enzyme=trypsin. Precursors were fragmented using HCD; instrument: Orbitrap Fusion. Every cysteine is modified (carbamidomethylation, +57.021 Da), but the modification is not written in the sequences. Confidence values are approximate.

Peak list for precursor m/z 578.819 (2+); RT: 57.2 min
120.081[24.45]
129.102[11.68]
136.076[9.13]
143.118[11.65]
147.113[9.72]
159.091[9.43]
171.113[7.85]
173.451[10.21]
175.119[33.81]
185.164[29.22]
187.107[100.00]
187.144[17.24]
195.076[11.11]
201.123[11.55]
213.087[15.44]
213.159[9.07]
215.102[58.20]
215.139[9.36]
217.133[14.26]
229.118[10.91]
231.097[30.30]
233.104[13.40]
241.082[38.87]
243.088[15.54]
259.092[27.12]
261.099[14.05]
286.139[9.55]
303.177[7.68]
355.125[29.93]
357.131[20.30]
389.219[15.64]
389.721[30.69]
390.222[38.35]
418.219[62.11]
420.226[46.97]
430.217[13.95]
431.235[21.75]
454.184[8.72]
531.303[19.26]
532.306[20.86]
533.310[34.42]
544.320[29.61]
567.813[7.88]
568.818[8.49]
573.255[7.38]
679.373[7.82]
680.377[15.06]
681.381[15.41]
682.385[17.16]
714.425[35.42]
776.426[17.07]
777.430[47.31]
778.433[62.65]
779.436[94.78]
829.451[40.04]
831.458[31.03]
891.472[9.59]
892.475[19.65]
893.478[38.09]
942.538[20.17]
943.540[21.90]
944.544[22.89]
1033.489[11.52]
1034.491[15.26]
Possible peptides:
- DVLDGIIQQR	high, 99%
Modifications: none | Formula: C49H85N15O17 | Matched intensity: 26% | Backbone bonds with an ion: 7 of 9 | Order not fixed by the main ion series: D1-V2, G5-I6
Marked peaks:
120.081[24.45] = none
129.102[11.68] = none
136.076[9.13] = none
143.118[11.65] = none
147.113[9.72] = none
159.091[9.43] = none
171.113[7.85] = none
173.451[10.21] = none
175.119[33.81] = y1
185.164[29.22] = none
187.107[100.00] = a2
187.144[17.24] = none
195.076[11.11] = none
201.123[11.55] = none
213.087[15.44] = none
213.159[9.07] = none
215.102[58.20] = b2
215.139[9.36] = none
217.133[14.26] = none
229.118[10.91] = none
231.097[30.30] = none
233.104[13.40] = none
241.082[38.87] = none
243.088[15.54] = none
259.092[27.12] = none
261.099[14.05] = none
286.139[9.55] = int LDG
303.177[7.68] = y2
355.125[29.93] = none
357.131[20.30] = none
389.219[15.64] = none
389.721[30.69] = none
390.222[38.35] = none
418.219[62.11] = none
420.226[46.97] = none
430.217[13.95] = none
431.235[21.75] = y3
454.184[8.72] = none
531.303[19.26] = none
532.306[20.86] = none
533.310[34.42] = none
544.320[29.61] = y4
567.813[7.88] = none
568.818[8.49] = none
573.255[7.38] = none
679.373[7.82] = none
680.377[15.06] = none
681.381[15.41] = none
682.385[17.16] = none
714.425[35.42] = y6
776.426[17.07] = none
777.430[47.31] = none
778.433[62.65] = none
779.436[94.78] = none
829.451[40.04] = y7
831.458[31.03] = none
891.472[9.59] = none
892.475[19.65] = none
893.478[38.09] = none
942.538[20.17] = y8
943.540[21.90] = y8 isotope
944.544[22.89] = y8 2nd isotope
1033.489[11.52] = none
1034.491[15.26] = none